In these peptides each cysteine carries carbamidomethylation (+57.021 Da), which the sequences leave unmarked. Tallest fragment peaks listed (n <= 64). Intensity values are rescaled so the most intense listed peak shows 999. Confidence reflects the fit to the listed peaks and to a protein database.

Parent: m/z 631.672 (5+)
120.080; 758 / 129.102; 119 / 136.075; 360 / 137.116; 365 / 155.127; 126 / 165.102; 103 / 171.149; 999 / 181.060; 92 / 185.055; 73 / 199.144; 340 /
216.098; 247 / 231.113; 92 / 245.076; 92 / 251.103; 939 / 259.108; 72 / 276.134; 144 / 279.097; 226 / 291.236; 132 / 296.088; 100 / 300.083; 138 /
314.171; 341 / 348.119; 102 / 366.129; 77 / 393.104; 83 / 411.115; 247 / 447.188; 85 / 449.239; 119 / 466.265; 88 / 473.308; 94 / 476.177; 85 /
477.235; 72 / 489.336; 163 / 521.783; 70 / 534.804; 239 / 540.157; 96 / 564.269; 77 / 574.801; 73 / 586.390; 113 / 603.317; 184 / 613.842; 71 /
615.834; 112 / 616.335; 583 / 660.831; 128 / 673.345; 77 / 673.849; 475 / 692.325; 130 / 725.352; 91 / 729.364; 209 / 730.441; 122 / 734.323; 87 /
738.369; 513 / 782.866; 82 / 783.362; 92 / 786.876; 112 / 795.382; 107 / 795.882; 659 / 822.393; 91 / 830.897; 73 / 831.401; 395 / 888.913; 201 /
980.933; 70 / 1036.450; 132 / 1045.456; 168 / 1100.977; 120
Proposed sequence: VVDYSQFQES(ph)DDADEDYGR(+10)DSGPPTK(+8)K(+8), 0.99
Calculated mass: 3153.3298 Da; Share of listed intensity explained: 75%; Bond coverage: 17 of 26; Protein's organism: Homo sapiens; Measured neutral mass: 3153.324 Da; Stretches of unproven order: F7-D11, G18-D20, S21-G22, P24-T25
Annotated peaks: {"imm(F)": 120.080, "imm(Y)": 136.075, "y1-H2O": 137.116, "y1": 155.127, "a2": 171.149, "b2": 199.144, "SQ internal": 216.098, "DE internal": 245.076, "YS internal": 251.103, "QF internal": 276.134, "DY internal": 279.097, "y2": 291.236, "b3": 314.171, "DYS-H2O internal": 348.119, "DYS internal": 366.129, "a4": 449.239, "b4": 477.235, "y4": 489.336, "y10++": 534.804, "b5": 564.269, "y5": 586.390, "y11++": 616.335, "y12++": 673.849, "b6": 692.325, "y13-H2O++": 729.364, "y7": 730.441, "y13++": 738.369, "y14-H2O++": 786.876, "y14++": 795.882, "y15++": 831.401, "y16++": 888.913, "y18-H3PO4++": 980.933, "y19-H3PO4++": 1045.456}

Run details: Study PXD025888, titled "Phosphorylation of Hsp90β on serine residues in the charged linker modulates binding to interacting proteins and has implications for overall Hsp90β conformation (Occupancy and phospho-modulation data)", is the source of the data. Organism(s): Homo sapiens. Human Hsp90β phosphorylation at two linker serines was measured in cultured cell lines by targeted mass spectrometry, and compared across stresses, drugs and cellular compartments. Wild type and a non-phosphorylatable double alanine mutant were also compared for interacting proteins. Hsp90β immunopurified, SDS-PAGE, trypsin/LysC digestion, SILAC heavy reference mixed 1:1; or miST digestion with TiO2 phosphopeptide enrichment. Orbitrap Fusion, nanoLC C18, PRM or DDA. MS instrument: Orbitrap Fusion.